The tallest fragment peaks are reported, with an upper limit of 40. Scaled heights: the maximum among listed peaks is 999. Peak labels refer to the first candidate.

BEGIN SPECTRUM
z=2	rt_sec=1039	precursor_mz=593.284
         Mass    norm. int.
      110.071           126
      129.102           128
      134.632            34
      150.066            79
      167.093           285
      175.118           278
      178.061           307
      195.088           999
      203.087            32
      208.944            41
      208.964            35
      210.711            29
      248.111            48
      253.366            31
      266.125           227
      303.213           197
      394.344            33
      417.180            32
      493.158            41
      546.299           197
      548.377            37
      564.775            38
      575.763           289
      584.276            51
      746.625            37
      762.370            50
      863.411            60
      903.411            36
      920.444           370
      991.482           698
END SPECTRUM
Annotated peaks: 175.118 (y1 +R), 303.213 (y2 +K), 546.299 (y4 +NE), 762.370 (y6 +TD), 863.411 (y7 +T), 920.444 (y8 +G), 991.482 (y9 +A), 564.775 (y10(2+) +H), 195.088 (b2 +GH), 266.125 (b3 +A), 903.411 (y8-17), 248.111 (b3-18), 167.093 (a2), 584.276 (precursor-18(2+)), 110.071 (immonium H)
Match: GHAGTTDNEKR (0.99)
Molecular formula: C46H76N18O19 | Theoretical neutral mass: 1184.5534 Da | Backbone bonds with an ion: 8 of 10 | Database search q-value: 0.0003 | Source protein: Myosin light chain kinase, smooth muscle (MYLK, Q15746) | Protein's organism: Homo sapiens | Order taken from the database: T6-D7, N8-E9

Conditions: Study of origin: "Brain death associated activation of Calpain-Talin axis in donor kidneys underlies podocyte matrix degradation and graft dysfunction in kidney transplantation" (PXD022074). This sample is of Homo sapiens origin. The sample: run type: fraction series; material: kidney cortex biopsy, pooled; fraction: gel slice 06. The protease here was trypsin. Note that the instrument was Q Exactive HF.